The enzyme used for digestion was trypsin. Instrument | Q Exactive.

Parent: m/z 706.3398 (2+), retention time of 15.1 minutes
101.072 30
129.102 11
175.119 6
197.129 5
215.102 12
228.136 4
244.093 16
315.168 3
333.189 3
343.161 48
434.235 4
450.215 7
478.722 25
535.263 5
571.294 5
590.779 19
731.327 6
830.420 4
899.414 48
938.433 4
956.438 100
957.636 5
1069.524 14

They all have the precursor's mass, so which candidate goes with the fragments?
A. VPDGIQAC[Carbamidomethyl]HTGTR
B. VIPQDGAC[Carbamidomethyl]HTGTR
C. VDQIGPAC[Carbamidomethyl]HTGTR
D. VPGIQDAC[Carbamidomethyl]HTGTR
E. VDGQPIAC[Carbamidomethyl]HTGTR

The answer is C.

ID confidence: very high, 99%
Matched peaks:
  101.072 Imm-Q
  175.119 y1
  215.102 b2
  244.093 internal DQ
  315.168 a3
  333.189 y3
  343.161 b3
  434.235 y4
  450.215 y8^2
  478.722 y9^2
  535.263 y10^2
  571.294 y5
  590.779 y11-17^2
  731.327 y6
  899.414 y8
  938.433 y9-18
  956.438 y9
  1069.524 y10